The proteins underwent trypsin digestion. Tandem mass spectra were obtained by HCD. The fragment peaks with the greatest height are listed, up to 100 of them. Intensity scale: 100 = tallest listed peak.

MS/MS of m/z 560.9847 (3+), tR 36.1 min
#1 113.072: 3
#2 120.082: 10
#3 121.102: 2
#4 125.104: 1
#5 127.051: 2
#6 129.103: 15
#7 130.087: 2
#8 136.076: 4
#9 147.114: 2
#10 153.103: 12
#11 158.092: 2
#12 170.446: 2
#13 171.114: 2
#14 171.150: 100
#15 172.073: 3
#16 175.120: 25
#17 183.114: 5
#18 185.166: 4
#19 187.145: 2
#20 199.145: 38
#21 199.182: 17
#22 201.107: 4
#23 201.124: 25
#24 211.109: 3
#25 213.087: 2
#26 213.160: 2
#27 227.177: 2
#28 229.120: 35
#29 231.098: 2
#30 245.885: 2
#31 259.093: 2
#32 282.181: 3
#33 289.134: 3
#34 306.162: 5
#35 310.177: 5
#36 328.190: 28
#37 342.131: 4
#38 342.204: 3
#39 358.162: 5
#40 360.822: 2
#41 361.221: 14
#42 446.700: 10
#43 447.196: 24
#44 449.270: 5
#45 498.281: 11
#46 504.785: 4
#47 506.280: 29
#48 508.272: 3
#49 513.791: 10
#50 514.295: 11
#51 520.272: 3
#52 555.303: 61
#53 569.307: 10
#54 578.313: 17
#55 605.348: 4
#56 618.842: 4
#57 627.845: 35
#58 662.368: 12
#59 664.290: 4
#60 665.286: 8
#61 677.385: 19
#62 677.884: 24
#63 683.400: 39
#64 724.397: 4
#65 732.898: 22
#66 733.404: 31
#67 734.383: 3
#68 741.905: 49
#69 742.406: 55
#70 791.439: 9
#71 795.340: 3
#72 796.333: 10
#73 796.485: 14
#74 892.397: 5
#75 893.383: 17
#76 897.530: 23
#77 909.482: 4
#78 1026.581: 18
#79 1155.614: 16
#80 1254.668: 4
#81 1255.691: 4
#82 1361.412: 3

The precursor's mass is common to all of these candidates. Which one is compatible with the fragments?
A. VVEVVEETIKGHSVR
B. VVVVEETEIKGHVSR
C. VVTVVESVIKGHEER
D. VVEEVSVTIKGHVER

VVEVVEETIKGHSVR, labeled A.

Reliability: 99%
Ion assignments:
158.092: y1-NH3
171.150: a2
175.120: y1
199.145: b2
201.124: int(VE-CO)
211.109: int(VE-H2O)
213.087: int(ET-H2O)
229.120: int(VE)
231.098: int(ET)
259.093: int(EE)
310.177: b3-H2O
328.190: b3
342.204: y6++
358.162: int(VEE)
361.221: y3
449.270: y8++
498.281: y4
504.785: y9-H2O++
513.791: y9++
514.295: y9++ isotope
555.303: y5
569.307: y10-H2O++
578.313: y10++
618.842: y11-H2O++
627.845: y11++
677.385: y12++
677.884: y12++ isotope
683.400: y6
732.898: y13-H2O++
733.404: y13-H2O++ isotope
741.905: y13++
742.406: y13++ isotope
791.439: y14++
796.485: y7
897.530: y8
1026.581: y9
1155.614: y10